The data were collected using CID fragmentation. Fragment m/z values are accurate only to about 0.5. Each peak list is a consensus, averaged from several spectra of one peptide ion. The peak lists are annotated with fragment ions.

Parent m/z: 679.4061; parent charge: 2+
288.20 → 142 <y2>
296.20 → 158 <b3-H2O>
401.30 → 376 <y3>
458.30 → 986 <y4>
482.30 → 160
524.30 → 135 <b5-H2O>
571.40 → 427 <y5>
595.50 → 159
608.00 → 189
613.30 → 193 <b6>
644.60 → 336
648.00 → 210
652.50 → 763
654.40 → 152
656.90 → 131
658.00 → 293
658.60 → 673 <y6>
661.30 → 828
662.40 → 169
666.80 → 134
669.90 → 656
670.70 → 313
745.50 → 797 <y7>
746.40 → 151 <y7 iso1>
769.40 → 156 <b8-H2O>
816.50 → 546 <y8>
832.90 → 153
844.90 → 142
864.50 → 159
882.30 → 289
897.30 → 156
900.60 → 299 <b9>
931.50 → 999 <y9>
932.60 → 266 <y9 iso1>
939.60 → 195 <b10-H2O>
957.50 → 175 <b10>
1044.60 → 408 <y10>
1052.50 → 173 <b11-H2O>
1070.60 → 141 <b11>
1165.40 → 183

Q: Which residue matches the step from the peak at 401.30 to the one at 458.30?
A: The match is glycine (G): gap 57.00, residue mass 57.02.

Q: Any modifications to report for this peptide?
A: No, none.

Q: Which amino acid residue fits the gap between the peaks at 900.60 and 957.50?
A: The peaks are 56.90 apart, matching glycine (G) with residue mass 57.02.

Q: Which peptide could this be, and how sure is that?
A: LSILDASSIGLIR
Certainty: almost certain, 99%

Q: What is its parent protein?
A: MAP kinase kinase kinase win1 (win1, O74304), residues 942 to 954.

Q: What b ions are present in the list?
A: b6, b9, b10 and b11.